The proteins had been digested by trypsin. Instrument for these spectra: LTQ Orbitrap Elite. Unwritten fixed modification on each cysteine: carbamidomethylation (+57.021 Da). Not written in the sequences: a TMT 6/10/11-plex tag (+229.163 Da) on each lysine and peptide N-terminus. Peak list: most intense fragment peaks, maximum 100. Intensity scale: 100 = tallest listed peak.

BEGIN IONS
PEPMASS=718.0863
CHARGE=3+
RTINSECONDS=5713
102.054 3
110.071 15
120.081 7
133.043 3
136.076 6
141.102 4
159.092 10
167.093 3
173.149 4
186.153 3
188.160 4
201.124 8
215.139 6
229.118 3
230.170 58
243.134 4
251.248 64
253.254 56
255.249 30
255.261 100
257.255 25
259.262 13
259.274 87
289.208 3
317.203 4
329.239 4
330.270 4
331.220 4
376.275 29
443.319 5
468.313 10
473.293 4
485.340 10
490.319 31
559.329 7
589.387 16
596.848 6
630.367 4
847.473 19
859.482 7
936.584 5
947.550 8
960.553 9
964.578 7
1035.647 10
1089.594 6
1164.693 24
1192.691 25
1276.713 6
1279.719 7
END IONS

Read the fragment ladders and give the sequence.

Precursor record: m/z 718.0863 | charge 3+ | neutral mass 2151.237 Da.

The y ions, taken from the C-terminus, build up from water plus a proton (19.018):
y1 376.275: +357.257 = K(+229.16)
y2 490.319: +114.044 = N
y3 589.387: +99.068 = V
y5 847.473: +258.086 = possibly E + E
y6 960.553: +113.080 = L/I
y7 1089.594: +129.041 = E
Going from the last y ion to the whole peptide (MH+): 1062.65 = an unassigned stretch

b ladder as read from the N-terminus, with a proton (1.007) as the base:
b1 329.239: +328.232 = V with the terminal +229.16
b2 485.340: +156.101 = R
b? 964.578: +479.238 = an unassigned stretch
b? 1192.691: +228.113 = a gap that may be D + L/I, or E + V, or M + P (this step gives no order)

The complement of y 1089.594 lies 99.08 from b 964.578: V

Putting the steps together: VR<479.238>VEL<258.086>VNK. This is not a full sequence. L is written for L/I.

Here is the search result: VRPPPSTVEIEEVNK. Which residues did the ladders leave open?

The gap of 479.238 is PPPST, calculated 479.238.
The gap of 258.086 is EE, calculated 258.085.
Its calculated mass is 2151.231 Da, and the precursor gives 2151.237.

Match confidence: firm, 99%
Identified fragments: 102.054 (immonium E), 230.170 (cleaved tag), 329.239 (b1), 331.220 (b4-18^2+), 376.275 (y1), 468.313 (b2-17), 473.293 (y2-17), 485.340 (b2), 490.319 (y2), 589.387 (y3), 596.848 (b9^2+), 847.473 (y5), 936.584 (a7), 947.550 (b7-17), 960.553 (y6), 964.578 (b7), 1089.594 (y7), 1164.693 (a9), 1192.691 (b9)